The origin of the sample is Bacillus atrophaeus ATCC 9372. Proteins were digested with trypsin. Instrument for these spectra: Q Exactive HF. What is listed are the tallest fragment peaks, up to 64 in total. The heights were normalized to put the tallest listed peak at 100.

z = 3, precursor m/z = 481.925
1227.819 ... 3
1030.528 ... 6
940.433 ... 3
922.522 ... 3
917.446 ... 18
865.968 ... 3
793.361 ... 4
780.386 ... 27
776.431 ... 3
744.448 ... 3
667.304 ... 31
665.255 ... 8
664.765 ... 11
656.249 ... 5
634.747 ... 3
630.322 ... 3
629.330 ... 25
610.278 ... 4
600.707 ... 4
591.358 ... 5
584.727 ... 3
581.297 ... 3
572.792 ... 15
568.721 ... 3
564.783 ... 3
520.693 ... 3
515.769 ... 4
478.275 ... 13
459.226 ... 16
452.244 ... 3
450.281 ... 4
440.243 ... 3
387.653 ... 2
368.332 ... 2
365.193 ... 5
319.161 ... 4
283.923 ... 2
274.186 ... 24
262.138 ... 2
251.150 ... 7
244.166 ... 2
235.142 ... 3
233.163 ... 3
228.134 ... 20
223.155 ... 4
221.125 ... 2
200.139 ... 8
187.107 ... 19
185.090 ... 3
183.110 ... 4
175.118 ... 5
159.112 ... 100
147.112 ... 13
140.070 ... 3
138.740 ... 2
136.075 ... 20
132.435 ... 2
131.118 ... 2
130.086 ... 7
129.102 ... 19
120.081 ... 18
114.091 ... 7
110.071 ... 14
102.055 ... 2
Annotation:
147.112 y1
262.138 y2
319.161 y3
610.278 y6
667.304 y7
780.386 y8
917.446 y9
459.226 y9^2
1030.528 y10
515.769 y10^2
572.792 y11^2
629.330 y12^2
187.107 b2
129.102 y1-18
130.086 y1-17
159.112 a2
200.139 IN-28 internal
223.155 IH-28 internal
228.134 IN internal
251.150 IH internal
365.193 NIH internal
478.275 INIH internal
110.071 imm. H
136.075 imm. Y
Peptide candidates: {"SVINIHIGGAYGDK": 0.99}
Mods: none; Chemical formula: C64H102N18O20; Share of listed intensity explained: 70%; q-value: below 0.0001; Source protein: UV DNA damage endonuclease (uvsE, A0ABM5M215); Residues: 148-161; Protein's organism: Bacillus atrophaeus